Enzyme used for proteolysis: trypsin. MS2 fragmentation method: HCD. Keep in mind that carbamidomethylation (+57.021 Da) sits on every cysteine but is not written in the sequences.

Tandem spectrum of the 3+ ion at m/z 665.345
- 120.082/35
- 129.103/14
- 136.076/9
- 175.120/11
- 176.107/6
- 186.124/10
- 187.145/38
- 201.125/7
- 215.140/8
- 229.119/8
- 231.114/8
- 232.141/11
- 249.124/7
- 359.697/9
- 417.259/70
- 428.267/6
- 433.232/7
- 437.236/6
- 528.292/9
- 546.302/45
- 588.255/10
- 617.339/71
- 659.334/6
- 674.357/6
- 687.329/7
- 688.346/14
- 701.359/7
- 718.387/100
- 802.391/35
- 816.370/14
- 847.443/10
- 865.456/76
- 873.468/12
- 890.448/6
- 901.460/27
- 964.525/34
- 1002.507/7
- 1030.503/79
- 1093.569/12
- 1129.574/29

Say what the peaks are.
y1 +R at 175.12; y2 +G at 232.14; y4 +GK at 417.26; y5 +E at 546.30; y6 +A at 617.34; y7 +T at 718.39; y7²⁺ at 359.70; y8 +F at 865.46; y8²⁺ at 433.23; y9 +V at 964.53; y10 +E at 1093.57; y16²⁺ at 890.45; b2 +TI at 215.14; b4 +GR at 428.27; b6 +ME at 688.35; b7 +N at 802.39; b8 +V at 901.46; b9 +E at 1030.50; b10 +V at 1129.57; y5-H2O at 528.29; y7-NH3 at 701.36; y8-H2O at 847.44; a2 at 187.15; a8 at 873.47; a9 at 1002.51; internal GK at 186.12; internal VE-CO at 201.13; internal VE at 229.12; internal FT-H2O at 231.11; internal FT at 249.12; imm(F) at 120.08

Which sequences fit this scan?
{"TIGRMENVEVFTAEGKGR": "almost certain"}